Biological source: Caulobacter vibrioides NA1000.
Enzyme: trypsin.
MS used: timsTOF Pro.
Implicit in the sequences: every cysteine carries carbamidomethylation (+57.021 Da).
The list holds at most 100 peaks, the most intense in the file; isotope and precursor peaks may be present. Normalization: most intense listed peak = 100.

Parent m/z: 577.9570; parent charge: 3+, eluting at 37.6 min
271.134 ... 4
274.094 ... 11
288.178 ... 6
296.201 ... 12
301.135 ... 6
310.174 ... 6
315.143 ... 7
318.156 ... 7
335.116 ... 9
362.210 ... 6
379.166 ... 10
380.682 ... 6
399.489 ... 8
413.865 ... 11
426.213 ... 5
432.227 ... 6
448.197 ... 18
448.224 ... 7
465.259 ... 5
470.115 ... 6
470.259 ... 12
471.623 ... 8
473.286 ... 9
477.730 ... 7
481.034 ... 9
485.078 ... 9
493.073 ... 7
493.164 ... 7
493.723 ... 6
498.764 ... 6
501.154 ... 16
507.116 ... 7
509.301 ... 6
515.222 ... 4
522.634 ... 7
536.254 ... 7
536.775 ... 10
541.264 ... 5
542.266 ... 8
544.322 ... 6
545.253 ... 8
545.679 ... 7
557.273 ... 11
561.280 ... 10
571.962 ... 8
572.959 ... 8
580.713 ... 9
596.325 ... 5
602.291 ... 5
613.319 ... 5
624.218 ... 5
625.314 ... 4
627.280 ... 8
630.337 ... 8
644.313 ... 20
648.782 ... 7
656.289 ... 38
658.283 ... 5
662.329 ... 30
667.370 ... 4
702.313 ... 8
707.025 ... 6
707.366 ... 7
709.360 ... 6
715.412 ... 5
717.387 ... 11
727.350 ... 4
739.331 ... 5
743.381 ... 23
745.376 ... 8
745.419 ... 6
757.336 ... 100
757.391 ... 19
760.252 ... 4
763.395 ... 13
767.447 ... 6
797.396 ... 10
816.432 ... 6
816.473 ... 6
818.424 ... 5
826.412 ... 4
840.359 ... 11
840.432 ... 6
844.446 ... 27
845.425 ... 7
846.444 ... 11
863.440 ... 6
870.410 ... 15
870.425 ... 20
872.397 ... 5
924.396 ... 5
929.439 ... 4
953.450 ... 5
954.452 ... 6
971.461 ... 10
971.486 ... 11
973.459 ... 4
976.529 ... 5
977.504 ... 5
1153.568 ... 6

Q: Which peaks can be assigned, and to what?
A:
y7: 757.336
y6: 656.289
b5: 662.329
b7-18: 844.446
b6-18: 743.381
b5-18: 644.313
y8: 870.425
b3: 448.197
y9: 971.461
b4: 561.280
y7^2+: 379.166
precursor-18^3+: 571.962
y9-17^2+: 477.730
b2: 301.135
y11-18: 1153.568
y2: 310.174
y9-17: 954.452
y5: 541.264
y7-18: 739.331
y9-18: 953.450
y5^2+: 271.134

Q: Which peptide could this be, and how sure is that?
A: YHFITVTLTDGSSYK, 99%

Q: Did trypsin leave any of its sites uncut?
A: No.

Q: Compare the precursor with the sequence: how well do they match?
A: The calculated m/z is 577.9578, so the error is -1.4 ppm.

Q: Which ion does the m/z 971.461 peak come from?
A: The m/z 971.461 peak is y9, meaning the last 9 residues (TLTDGSSYK), charge 1+.

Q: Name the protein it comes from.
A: Large ribosomal subunit protein bL31 (rpmE, B8H4M5), residues 9 to 23.